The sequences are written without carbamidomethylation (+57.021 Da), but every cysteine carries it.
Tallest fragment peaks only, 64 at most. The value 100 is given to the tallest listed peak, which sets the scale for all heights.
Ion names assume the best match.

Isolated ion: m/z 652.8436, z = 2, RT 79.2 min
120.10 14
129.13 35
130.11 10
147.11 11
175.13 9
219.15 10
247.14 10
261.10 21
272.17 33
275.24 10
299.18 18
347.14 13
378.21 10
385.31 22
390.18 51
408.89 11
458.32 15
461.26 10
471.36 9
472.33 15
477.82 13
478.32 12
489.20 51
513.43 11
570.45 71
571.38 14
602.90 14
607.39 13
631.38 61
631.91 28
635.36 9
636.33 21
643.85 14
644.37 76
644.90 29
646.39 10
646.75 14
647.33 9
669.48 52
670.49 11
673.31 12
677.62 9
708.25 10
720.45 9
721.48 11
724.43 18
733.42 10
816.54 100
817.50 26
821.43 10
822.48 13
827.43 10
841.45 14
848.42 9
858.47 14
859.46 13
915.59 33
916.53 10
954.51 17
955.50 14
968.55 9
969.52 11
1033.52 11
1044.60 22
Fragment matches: 816.54 = y7, 570.45 = y5, 669.48 = y6, 390.18 = b3, 489.20 = b4, 272.17 = y2, 915.59 = y8, 817.50 = y7 M+1, 1044.60 = y9, 385.31 = y3, 261.10 = b2, 636.33 = b5, 458.32 = y8(2+), 571.38 = y5 M+1, 602.90 = y10(2+), 120.10 = F immonium, 643.85 = prec-H2O(2+), 513.43 = y4, 670.49 = y6 M+1, 408.89 = y7(2+), 1033.52 = b9, 916.53 = y8 M+1, 461.26 = a4, 175.13 = y1
Sequence: [Carbamyl]-GCEVFVGKIPR (good)
Theoretical neutral mass: 1303.6707 Da | Explained intensity: 50% | Bonds covered: 10 of 10

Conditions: Sampled organism(s): Homo sapiens. The digest was prepared with trypsin. The instrument was Orbitrap Fusion Lumos, and the fragmentation method was HCD. Fragment tolerance: 0.5 m/z.